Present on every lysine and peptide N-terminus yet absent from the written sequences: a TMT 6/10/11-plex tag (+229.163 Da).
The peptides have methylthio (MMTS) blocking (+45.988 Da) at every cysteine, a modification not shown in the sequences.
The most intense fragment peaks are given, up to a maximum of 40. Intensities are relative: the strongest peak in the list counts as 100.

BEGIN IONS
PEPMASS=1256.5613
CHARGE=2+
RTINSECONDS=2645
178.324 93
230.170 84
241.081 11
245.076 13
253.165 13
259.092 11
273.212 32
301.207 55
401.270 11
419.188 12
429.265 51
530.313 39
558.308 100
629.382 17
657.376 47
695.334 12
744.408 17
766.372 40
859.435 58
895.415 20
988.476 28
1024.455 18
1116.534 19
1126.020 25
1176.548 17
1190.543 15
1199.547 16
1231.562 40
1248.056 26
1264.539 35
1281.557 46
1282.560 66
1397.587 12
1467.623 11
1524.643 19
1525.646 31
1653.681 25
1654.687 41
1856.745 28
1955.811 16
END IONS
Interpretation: AQEVSDEGADQEEEAYLRED
Certainty: 99%
Runners-up: -
Molecular formula: C100[13C]4H159N26[15N]O45
Precursor error: -0.3 ppm
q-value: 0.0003
Protein match: Diablo IAP-binding mitochondrial protein (Diablo, Q9JIQ3)
Protein positions: 218-237
Taxon: Mus musculus
Marked peaks: 419.19: y3, 695.33: y5, 766.37: y6, 895.42: y7, 1024.46: y8, 1281.56: y10, 1467.62: y12, 1524.64: y13, 1653.68: y14, 301.21: b1, 429.27: b2, 558.31: b3, 657.38: b4, 744.41: b5, 859.44: b6, 988.48: b7, 1116.53: b9, 1231.56: b10, 245.08: y2-H2O, 1264.54: y10-NH3, 273.21: a1, 401.27: a2, 530.31: a3, 629.38: a4, 1248.06: p-NH3^2+, 241.08: EE-H2O internal, 259.09: EE internal, 230.17: whole tag, 1282.56: y10 M+1, 1525.65: y13 M+1, 1654.69: y14 M+1

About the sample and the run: Taxonomy: Mus musculus. The sample: strain: C57BL/6J; material: quadriceps muscle; extract: TiO2 phosphopeptide enrichment (acetyl-lysine flow-through); sex: female; mixed groups: young, aged, aged + Corylin, pooled reference. Digestion of the proteins employed trypsin. The instrument was Orbitrap Fusion Lumos.